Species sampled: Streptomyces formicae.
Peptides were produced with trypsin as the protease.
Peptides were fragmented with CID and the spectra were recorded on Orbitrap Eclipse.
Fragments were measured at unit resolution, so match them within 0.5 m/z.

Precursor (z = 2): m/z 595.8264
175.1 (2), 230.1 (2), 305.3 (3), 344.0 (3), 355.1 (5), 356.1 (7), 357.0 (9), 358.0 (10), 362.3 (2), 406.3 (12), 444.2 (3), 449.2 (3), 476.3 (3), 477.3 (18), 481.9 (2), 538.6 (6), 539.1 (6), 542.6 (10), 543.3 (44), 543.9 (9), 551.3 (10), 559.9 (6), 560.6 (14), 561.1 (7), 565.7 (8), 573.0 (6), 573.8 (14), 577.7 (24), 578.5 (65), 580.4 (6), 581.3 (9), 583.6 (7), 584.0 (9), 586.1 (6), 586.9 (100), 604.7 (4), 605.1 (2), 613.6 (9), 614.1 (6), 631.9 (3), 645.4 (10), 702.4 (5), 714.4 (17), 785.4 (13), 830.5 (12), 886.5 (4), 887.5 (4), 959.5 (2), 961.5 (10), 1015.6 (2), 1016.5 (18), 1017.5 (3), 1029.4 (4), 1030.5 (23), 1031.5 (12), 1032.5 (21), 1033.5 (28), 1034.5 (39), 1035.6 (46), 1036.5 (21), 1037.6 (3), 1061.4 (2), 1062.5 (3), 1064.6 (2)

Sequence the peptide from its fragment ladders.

The precursor is at m/z 595.8264, its charge is 2+, and its neutral mass is 1189.638 Da.

Start at 19.018 (water plus a proton) and follow the y series from the C-terminus:
y1 175.1: +156.1 = R
y? 714.4: +539.3 = a gap (residues unknown)
y? 785.4: +71.0 = A
From the final y ion to the full peptide (MH+): 405.2 = T with the terminal +304.21

The b series goes from the N-terminus, and its starting value is a proton (1.007):
b1 406.3: +405.3 = T with the terminal +304.21
b2 477.3: +71.0 = A
b4 645.4: +168.1 = a gap, perhaps A + P
b5 702.4: +57.0 = G
b6 830.5: +128.1 = Q
b7 887.5: +57.0 = G
b8 1016.5: +129.0 = E
Gap from the last b ion to MH+ - H2O: 156.1 = R

So far the sequence reads [+304.2071]-TA<168.1>GQGER, with masses in place of the unread parts.

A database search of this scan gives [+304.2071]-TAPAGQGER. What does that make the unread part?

- PA: calculated 168.090, observed 168.1
The whole peptide comes to 1189.638 Da, against 1189.638 measured.

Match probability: 0.99
Annotated peaks:
| m/z | ion |
|---|---|
| 175.1 | y1 |
| 714.4 | y7 |
| 358.0 | y7^2 |
| 785.4 | y8 |
| 406.3 | b1 |
| 477.3 | b2 |
| 645.4 | b4 |
| 702.4 | b5 |
| 830.5 | b6 |
| 887.5 | b7 |
| 1016.5 | b8 |
| 449.2 | a2 |
| 586.9 | precursor-H2O^2 |
| 1017.5 | b8 iso1 |